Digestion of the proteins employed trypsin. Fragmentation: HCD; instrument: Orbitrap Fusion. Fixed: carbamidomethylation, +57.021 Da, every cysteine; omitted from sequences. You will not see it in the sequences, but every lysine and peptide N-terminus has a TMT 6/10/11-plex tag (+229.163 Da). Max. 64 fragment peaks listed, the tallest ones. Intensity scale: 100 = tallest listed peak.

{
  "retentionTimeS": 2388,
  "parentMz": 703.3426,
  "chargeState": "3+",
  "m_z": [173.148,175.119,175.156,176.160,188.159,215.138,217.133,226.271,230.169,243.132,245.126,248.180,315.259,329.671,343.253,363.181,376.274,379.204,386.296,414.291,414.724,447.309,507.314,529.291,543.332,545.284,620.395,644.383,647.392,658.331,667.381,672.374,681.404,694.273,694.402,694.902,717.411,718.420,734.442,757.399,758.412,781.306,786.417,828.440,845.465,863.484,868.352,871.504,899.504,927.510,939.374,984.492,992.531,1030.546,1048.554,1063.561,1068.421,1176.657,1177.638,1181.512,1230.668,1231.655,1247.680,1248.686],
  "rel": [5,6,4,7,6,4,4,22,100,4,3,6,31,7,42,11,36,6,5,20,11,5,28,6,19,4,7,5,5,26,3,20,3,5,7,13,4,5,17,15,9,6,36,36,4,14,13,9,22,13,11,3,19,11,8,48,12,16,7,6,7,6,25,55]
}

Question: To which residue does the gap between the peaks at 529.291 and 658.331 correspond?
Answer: Difference 129.040, in line with glutamate (E) (residue mass 129.043).

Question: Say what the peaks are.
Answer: {"175.12": "y1", "230.17": "intact tag", "363.18": "y3", "529.29": "b3", "658.33": "b4", "694.27": "y6", "757.40": "b5", "781.31": "y7", "828.44": "b6", "868.35": "y8", "927.51": "b7", "939.37": "y9", "1068.42": "y10", "1181.51": "y11"}

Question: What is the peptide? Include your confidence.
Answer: NGQEVAVLEASSSEDMGR [99%]

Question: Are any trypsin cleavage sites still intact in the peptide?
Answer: Zero missed sites.

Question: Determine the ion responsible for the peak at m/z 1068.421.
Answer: m/z 1068.421 corresponds to y10, i.e. the last 10 residues (EASSSEDMGR), charge 1+.

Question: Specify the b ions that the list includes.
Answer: b3, b4, b5, b6 and b7.

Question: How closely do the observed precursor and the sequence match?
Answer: The error is +0.2 ppm relative to the theoretical m/z of 703.3424.